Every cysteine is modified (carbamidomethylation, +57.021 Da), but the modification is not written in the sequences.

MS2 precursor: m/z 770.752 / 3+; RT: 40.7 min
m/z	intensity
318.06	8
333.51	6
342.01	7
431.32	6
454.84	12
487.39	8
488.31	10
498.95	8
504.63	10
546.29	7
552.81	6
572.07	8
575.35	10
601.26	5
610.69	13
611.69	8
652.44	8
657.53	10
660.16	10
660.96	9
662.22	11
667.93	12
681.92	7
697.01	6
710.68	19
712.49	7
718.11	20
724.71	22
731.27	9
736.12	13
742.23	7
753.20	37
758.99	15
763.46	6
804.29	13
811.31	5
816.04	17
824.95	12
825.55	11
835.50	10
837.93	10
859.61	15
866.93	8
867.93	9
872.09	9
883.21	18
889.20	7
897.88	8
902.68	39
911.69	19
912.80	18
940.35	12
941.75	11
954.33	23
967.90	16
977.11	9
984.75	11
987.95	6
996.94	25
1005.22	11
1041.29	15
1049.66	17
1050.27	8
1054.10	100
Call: VISGGTDNHLLLLDVTSSGLNGK
How sure: very high
Modifications: none
Formula: C99H168N28O35
Theoretical neutral mass: 2309.2227 Da
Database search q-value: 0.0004
From protein: Serine hydroxymethyltransferase (glyA, A0A2T5IN50)
Residues: 297-319
Precursor neutral mass: 2309.234 Da
Matched peaks:
318.06	8	y3
333.51	6	?
342.01	7	?
431.32	6	y4
454.84	12	?
487.39	8	?
488.31	10	y5
498.95	8	?
504.63	10	?
546.29	7	?
552.81	6	?
572.07	8	?
575.35	10	y6
601.26	5	?
610.69	13	b12(2+)
611.69	8	?
652.44	8	?
657.53	10	?
660.16	10	?
660.96	9	?
662.22	11	y7
667.93	12	?
681.92	7	?
697.01	6	?
710.68	19	?
712.49	7	?
718.11	20	?
724.71	22	?
731.27	9	?
736.12	13	?
742.23	7	?
753.20	37	?
758.99	15	?
763.46	6	y8
804.29	13	?
811.31	5	?
816.04	17	?
824.95	12	b16(2+)
825.55	11	?
835.50	10	?
837.93	10	?
859.61	15	b17-18(2+)
866.93	8	?
867.93	9	?
872.09	9	?
883.21	18	?
889.20	7	?
897.88	8	?
902.68	39	?
911.69	19	?
912.80	18	?
940.35	12	?
941.75	11	?
954.33	23	?
967.90	16	?
977.11	9	?
984.75	11	?
987.95	6	?
996.94	25	b20(2+) or y20-18(2+)
1005.22	11	?
1041.29	15	?
1049.66	17	y21(2+)
1050.27	8	?
1054.10	100	b21(2+)

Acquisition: The sample was taken from Trichococcus patagoniensis. Experimental condition: strain: DSM 18806T; material: cells; treatment: growth at 30 °C; extract: French press lysate, in-gel tryptic digest; fraction: gel slice b. Digestion enzyme: trypsin. Instrument used: LTQ Orbitrap. Fragmentation used: CID. The fragment scans are low resolution (about ±0.5 m/z).